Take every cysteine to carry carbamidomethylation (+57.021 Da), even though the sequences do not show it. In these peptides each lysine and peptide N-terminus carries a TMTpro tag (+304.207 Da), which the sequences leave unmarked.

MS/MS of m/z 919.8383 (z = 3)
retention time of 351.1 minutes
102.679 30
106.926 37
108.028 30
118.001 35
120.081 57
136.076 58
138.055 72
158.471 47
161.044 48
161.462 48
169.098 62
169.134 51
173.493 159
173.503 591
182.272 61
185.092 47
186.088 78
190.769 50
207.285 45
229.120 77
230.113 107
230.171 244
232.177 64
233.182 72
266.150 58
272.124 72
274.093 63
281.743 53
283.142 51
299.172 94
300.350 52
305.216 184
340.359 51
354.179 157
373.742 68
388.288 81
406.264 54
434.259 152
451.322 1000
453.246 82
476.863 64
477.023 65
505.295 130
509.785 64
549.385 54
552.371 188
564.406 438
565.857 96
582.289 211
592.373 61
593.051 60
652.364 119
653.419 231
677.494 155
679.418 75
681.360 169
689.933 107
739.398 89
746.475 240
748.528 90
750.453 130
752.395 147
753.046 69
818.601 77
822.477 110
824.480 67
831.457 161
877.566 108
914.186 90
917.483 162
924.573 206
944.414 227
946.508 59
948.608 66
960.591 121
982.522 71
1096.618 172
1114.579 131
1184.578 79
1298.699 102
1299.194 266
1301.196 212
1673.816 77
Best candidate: EAFSLFDKDGDGTITTK
How sure: confident
Monoisotopic mass: 2756.5054 Da; Precursor error: -4.5 ppm; Cleavages seen: 10 of 16; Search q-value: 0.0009
Ions assigned: [(120.08, "F immonium"), (305.22, "cleaved tag"), (406.26, "a1"), (434.26, "b1"), (451.32, "y1"), (505.30, "b2"), (552.37, "y2"), (652.36, "b3"), (653.42, "y3"), (739.40, "b4"), (822.48, "y10²⁺"), (831.46, "b9²⁺"), (917.48, "b11²⁺"), (924.57, "y6"), (1096.62, "y8"), (1114.58, "b7")]

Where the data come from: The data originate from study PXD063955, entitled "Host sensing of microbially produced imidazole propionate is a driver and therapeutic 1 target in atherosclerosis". Species: Mus musculus. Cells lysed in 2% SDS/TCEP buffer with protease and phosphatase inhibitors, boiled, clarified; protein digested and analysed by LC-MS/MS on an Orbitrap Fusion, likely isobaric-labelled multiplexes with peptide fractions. The protease used was trypsin. Tandem mass spectra were obtained on Orbitrap Fusion by means of HCD fragmentation.